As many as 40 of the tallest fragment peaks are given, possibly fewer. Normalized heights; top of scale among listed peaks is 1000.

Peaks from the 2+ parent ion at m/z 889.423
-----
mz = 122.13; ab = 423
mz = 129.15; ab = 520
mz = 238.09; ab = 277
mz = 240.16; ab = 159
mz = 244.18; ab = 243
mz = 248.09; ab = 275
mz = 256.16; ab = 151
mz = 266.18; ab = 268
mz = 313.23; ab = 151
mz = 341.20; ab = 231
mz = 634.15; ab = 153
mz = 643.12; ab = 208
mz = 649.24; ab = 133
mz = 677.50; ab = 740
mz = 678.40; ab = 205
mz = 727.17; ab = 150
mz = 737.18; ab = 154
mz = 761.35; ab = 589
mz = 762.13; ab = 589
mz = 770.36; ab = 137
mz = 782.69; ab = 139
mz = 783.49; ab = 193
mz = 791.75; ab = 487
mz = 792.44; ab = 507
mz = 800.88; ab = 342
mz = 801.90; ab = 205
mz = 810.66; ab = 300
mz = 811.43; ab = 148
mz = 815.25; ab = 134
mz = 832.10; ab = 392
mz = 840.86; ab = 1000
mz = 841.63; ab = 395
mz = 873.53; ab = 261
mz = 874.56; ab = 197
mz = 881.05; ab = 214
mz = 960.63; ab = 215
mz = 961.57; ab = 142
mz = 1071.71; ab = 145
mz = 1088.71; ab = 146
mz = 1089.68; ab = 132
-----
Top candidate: unassigned
Precursor neutral mass: 1776.831 Da

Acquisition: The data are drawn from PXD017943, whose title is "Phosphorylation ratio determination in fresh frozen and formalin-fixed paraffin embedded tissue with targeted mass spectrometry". Species: Homo sapiens. Experimental condition: material: formalin-fixed paraffin-embedded brain tissue; clinical group: normal brain. For these measurements the instrument was Orbitrap Fusion Lumos. Fragment m/z values are accurate only to about 0.5.